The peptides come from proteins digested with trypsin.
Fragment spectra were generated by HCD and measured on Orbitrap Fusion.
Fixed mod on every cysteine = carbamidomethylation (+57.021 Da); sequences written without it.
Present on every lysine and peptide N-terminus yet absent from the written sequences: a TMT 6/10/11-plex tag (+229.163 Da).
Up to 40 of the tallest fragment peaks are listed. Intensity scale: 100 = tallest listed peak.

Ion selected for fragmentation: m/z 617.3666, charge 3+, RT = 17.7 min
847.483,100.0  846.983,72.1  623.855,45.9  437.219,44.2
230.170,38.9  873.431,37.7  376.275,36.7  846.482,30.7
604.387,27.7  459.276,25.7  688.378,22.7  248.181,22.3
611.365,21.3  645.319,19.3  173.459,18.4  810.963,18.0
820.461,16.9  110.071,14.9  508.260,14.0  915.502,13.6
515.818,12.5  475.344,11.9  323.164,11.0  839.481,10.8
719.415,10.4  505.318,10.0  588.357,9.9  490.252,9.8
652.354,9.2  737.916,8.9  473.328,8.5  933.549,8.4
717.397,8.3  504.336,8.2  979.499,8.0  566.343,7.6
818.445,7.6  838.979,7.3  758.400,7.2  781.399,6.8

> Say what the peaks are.
376.275 y1 +K; 475.344 y2 +V; 604.387 y3 +E; 719.415 y4 +D; 820.461 y5 +T; 933.549 y6 +I; 459.276 b5^2+; 515.818 b6^2+ +I; 566.343 b7^2+ +T; 623.855 b8^2+ +D; 688.378 b9^2+ +E; 737.916 b10^2+ +V; 611.365 p-H2O^3+; 230.170 tag ion

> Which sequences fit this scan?
GGKSEITDEVK
Confidence: confident, 99%